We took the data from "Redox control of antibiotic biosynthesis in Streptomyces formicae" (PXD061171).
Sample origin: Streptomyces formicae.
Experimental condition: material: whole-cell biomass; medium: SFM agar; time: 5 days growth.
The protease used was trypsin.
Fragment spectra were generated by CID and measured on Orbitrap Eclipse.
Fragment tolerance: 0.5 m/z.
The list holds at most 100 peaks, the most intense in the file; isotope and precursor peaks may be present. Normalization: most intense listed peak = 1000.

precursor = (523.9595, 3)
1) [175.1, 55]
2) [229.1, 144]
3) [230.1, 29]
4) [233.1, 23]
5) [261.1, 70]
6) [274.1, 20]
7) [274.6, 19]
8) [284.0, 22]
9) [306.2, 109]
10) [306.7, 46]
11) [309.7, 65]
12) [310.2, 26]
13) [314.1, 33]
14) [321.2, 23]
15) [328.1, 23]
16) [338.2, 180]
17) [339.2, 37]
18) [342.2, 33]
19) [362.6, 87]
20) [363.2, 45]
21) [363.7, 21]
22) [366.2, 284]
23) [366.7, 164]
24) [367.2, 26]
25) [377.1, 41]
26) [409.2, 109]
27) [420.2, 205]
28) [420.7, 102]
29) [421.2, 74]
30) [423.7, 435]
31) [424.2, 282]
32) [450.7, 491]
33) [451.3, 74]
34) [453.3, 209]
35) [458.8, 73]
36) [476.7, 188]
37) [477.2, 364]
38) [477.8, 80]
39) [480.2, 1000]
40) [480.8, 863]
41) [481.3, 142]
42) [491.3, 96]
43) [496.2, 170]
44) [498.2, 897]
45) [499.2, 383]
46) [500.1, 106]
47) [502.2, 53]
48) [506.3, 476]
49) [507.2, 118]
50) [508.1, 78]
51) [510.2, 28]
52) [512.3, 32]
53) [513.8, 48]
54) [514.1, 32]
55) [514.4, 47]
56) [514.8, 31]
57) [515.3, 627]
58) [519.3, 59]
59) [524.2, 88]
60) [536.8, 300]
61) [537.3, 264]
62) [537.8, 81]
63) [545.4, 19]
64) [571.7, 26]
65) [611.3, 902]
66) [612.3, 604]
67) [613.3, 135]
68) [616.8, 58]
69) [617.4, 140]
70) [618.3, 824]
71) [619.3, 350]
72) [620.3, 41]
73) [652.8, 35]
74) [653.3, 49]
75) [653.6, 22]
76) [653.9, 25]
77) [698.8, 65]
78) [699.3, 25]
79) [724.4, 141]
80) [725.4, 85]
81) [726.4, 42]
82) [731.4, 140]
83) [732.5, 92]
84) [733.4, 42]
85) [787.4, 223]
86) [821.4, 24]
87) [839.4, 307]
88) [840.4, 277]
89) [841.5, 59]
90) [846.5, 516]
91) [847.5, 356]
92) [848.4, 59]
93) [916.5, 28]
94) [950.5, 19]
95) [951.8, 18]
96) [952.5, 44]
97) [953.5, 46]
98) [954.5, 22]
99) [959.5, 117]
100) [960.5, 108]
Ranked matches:
  (tmtpro)-DVVIDLIC(cam)YR [near certain]
Modifications: a TMTpro tag on the N-terminus and carbamidomethylation on C8
Elemental formula: C64[13C]7H117N15[15N]2O20S
Precursor error: +0.6 ppm
Backbone bonds with an ion: 8 of 9
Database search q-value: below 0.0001
Matched peaks: 175.1 = y1 | 306.2 = y4²⁺ | 338.2 = y2 | 362.6 = y5²⁺ | 420.7 = y6²⁺ | 423.7 = b5²⁺ | 477.2 = y7²⁺ | 480.8 = b6²⁺ | 491.3 = a2 | 498.2 = y3 | 499.2 = y3+i | 519.3 = b2 | 536.8 = b7²⁺ | 611.3 = y4 | 616.8 = b8²⁺ | 618.3 = b3 | 619.3 = b3+i | 724.4 = y5 | 725.4 = y5+i | 731.4 = b4 | 821.4 = y6-H2O | 839.4 = y6 | 846.5 = b5 | 847.5 = b5+i | 952.5 = y7 | 959.5 = b6